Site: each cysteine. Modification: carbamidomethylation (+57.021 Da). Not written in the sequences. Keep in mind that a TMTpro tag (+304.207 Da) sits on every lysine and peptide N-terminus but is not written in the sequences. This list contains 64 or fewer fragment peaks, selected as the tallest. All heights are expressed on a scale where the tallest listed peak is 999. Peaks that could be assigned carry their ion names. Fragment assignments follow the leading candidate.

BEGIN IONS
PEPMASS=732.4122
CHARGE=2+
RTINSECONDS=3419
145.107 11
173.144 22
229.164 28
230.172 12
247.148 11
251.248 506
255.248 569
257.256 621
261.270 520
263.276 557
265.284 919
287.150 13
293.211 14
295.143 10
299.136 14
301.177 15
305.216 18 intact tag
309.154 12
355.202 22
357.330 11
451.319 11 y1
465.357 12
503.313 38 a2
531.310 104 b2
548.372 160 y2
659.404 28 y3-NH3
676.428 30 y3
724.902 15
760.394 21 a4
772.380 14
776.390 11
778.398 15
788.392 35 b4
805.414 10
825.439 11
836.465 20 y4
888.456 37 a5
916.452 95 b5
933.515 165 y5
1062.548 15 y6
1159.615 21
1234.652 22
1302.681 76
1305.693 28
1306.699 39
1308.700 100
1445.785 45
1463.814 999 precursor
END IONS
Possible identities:
#1 PEPCQPK [0.90]
PTMs: only the fixed ones; Error: -0.1 ppm; Share of listed intensity explained: 29%; Bonds covered: 6 of 6; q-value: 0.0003; Observed mass: 1462.810 Da; Cleavage: one end was not made by the enzyme; Residues whose order the peaks leave open: none

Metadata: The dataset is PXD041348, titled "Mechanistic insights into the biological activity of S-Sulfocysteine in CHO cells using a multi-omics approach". Organism: Cricetulus griseus. Conditions of this sample: run type: fraction series; strain: CHO-K1 GS; material: cells; extract: tryptic peptides, high pH reversed-phase fraction; fraction: fraction 2. The protein sample was treated with trypsin for digestion. Measurements were performed with timsTOF Pro as the instrument.